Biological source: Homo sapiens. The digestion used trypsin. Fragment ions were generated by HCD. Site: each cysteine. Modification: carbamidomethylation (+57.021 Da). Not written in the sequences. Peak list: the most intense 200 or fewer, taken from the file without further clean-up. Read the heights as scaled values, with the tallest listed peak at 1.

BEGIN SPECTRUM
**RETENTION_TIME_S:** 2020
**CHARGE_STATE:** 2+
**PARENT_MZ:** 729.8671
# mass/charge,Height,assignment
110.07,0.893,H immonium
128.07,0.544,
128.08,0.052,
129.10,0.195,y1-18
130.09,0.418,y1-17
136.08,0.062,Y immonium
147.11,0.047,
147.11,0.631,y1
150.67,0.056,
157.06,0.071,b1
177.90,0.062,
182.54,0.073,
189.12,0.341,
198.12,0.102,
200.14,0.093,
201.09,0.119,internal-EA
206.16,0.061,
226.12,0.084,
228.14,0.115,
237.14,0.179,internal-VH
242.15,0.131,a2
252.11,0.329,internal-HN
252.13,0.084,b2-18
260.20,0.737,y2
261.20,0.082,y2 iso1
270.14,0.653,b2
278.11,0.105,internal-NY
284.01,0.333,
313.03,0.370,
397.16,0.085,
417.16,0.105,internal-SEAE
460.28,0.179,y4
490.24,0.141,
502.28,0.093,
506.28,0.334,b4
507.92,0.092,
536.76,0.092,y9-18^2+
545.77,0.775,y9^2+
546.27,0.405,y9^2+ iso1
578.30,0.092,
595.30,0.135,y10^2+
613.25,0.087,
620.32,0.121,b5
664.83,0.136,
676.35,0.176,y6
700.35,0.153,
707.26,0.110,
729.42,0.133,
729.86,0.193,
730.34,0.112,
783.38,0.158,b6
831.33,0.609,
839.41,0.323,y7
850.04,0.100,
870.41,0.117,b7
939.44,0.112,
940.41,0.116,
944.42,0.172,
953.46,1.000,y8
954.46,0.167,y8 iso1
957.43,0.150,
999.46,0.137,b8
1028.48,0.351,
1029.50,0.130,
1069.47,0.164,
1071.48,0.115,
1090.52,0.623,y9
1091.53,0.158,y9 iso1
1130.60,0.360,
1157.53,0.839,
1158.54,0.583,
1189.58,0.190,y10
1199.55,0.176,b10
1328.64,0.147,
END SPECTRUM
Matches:
  (ac)-NIVHNYSEAEIK, 99%
Modified residues: acetylation on the N-terminus | Chemical formula: C64H99N17O22 | Precursor mass error: +3.1 ppm | Matched intensity: 57% | Bonds covered: 10 of 11 | Residues the ladder does not order: A9-E10